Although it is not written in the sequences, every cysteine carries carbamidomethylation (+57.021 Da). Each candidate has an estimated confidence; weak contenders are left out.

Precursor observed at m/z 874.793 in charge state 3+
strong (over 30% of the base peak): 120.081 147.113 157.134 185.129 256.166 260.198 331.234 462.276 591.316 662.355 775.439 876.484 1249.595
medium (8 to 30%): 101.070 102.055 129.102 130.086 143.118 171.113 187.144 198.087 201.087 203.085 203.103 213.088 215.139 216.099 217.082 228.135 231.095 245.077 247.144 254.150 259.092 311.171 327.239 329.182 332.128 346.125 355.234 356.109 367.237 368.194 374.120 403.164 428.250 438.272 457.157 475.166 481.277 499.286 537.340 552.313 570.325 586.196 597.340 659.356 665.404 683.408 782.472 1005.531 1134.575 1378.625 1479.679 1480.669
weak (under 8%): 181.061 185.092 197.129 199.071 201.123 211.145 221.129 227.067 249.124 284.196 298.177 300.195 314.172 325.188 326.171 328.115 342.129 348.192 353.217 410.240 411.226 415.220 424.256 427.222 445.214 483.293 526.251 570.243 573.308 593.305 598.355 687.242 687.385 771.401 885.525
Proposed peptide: ALAVQSIVFTITEDEETLAEMALK
Posterior probability: 99%
Runners-up: none close
Formula: C116H192N26O40S
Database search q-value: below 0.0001
Measured neutral mass: 2621.357 Da
Residues whose order the peaks leave open: A1-L2, F9-I11, T12-E13
Peak annotations:
y1 +K: 147.113
y2 +L: 260.198
y3 +A: 331.234
y4 +M: 462.276
y5 +E: 591.316
y6 +A: 662.355
y7 +L: 775.439
y8 +T: 876.484
y9 +E: 1005.531
y10 +E: 1134.575
y11 +D: 1249.595
y13 +TE: 1479.679
b2 +AL: 185.129
b3 +A: 256.166
b4 +V: 355.234
b5 +Q: 483.293
b6 +S: 570.325
b7 +I: 683.408
b8 +V: 782.472
y1-H2O: 129.102
y1-NH3: 130.086
y5-H2O: 573.308
b6-H2O: 552.313
b7-H2O: 665.404
a2: 157.134
a4: 327.239
int. AV-CO: 143.118
int. AV: 171.113
int. TI-CO: 187.144
int. TI-H2O: 197.129
int. QS-H2O: 198.087
int. AE: 201.087
int. SI: 201.123
int. MA: 203.085
int. TI: 215.139
int. QS: 216.099
int. ED-CO: 217.082
int. FT-CO: 221.129
int. ED-H2O: 227.067
int. VQ: 228.135
int. ED: 245.077
int. VF: 247.144
int. FT: 249.124
int. EE: 259.092
int. LAV: 284.196
int. QSI-H2O: 311.171
int. LAE: 314.172
int. TED-H2O: 328.115
int. QSI: 329.182
int. AEM: 332.128
int. TED: 346.125
int. VFT: 348.192
int. EDE-H2O: 356.109
int. EDE: 374.120
int. AEMA: 403.164
int. ETLA: 415.220
int. VQSI: 428.250
int. LAEM: 445.214
int. TEDE: 475.166
immonium Q: 101.070
immonium E: 102.055
immonium F: 120.081

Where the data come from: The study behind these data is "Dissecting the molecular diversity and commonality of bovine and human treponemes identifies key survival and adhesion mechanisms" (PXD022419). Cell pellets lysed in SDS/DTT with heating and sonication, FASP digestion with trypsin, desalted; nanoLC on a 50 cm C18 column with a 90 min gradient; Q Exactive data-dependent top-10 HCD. Recorded for this sample: material: cell pellet. Digestion was done with trypsin. Instrument | Q Exactive.